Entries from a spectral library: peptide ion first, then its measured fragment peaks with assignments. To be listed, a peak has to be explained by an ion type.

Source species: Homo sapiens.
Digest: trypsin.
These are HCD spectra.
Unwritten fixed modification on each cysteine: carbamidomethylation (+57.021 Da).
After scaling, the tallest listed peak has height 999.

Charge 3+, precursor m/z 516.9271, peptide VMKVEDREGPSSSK
129.102 999 y1-H2O
130.086 165 y1-NH3
147.113 226 y1
203.121 396 a2
234.145 146 y2
359.211 57 b3
546.252 99 y10²⁺
586.780 90 y11-H2O²⁺
595.785 406 y11²⁺
650.828 94 y12-H2O²⁺
651.319 84 y12-NH3²⁺
659.833 476 y12²⁺
725.352 182 y13²⁺
725.855 193 y13²⁺ isotope
847.429 74 y8
962.453 59 y9
1091.500 154 y10
1190.563 92 y11
Confidence in the match: 0.99

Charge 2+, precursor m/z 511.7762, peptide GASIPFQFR
120.081 14 imm(F)
129.066 35 b2
175.120 32 y1
198.088 108 b3-H2O
216.099 144 b3
217.134 22 int. PF-CO
245.129 20 int. PF
311.172 73 b4-H2O
322.188 14 y2
347.688 160 y5²⁺
373.188 35 int. PFQ
433.223 10 y3-NH3
450.247 33 y3
597.317 56 y4
677.343 42 y5-NH3
694.369 999 y5
807.452 18 y6
894.488 37 y7
Confidence in the match: 0.99

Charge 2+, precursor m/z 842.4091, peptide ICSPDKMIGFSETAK
120.081 121 imm(F)
129.102 760 y1-H2O
130.086 186 y1-NH3
133.043 149 imm(C(cam))
147.113 582 y1
157.098 106 int. SP-CO
185.093 123 int. SP
200.140 93 y2-H2O
213.087 219 int. PD
218.150 434 y2
220.076 161 int. CS-CO
244.130 89 int. DK
246.127 245 a2
248.071 132 int. CS
274.122 670 b2
282.109 94 int. SPD-H2O
300.119 290 int. SPD
319.197 476 y3
341.182 580 int. PDK
361.154 316 b3
428.213 313 int. SPDK
472.221 232 int. PDKM
535.270 215 y5
556.295 165 y10²⁺
585.308 129 int. PDKMI
662.332 414 y12²⁺
682.342 197 y6
705.849 314 y13²⁺
721.353 138 y7-H2O
739.362 999 y7
785.863 324 y14²⁺
814.363 120 b7-H2O
832.374 144 b7
834.438 104 y8-H2O
852.446 700 y8
945.461 161 b8
983.488 733 y9
1002.478 97 b9
1111.578 254 y10
1226.623 164 y11
1323.657 633 y12
1392.698 90 y13-H2O
1410.692 421 y13
Confidence in the match: 0.99